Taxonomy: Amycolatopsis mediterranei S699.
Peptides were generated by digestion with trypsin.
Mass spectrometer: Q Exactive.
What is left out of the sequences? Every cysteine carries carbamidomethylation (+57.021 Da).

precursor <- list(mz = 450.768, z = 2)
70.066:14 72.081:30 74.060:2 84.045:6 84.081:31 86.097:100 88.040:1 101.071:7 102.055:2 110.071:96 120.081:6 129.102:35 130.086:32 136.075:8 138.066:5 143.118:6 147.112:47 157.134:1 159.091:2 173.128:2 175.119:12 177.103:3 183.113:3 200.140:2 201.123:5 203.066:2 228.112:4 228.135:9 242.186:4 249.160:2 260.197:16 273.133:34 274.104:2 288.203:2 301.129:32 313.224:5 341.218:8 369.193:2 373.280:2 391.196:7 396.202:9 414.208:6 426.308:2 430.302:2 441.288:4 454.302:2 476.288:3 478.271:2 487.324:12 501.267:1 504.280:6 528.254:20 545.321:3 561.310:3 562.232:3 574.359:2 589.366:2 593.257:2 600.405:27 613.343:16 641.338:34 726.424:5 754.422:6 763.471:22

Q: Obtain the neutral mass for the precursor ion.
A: Taking the proton mass 1.00728 off the m/z and then multiplying by 2 gives 899.521 Da.

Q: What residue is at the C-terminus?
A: Lysine (K)

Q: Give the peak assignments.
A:
y1 +K	147.112
y2 +L	260.197
y3 +L	373.280
y4 +G	430.302
y5 +G	487.324
y6 +I	600.405
y7 +Y	763.471
b2 +HY	301.129
b3 +I	414.208
b5 +GG	528.254
b6 +L	641.338
b7 +L	754.422
y1-H2O	129.102
y1-NH3	130.086
y2-H2O	242.186
b3-H2O	396.202
a2	273.133
a6	613.343
a7	726.424
internal IGG	228.135
internal IGGL	341.218
internal YIGG	391.196
imm(K-NH3)	84.081
imm(L/I)	86.097
imm(H)	110.071
imm(Y)	136.075

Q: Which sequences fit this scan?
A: HYIGGLLK (99%)

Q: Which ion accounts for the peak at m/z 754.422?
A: Ion: b7. m/z: 754.422. Corresponds to the first 7 residues (HYIGGLL), charge 1+.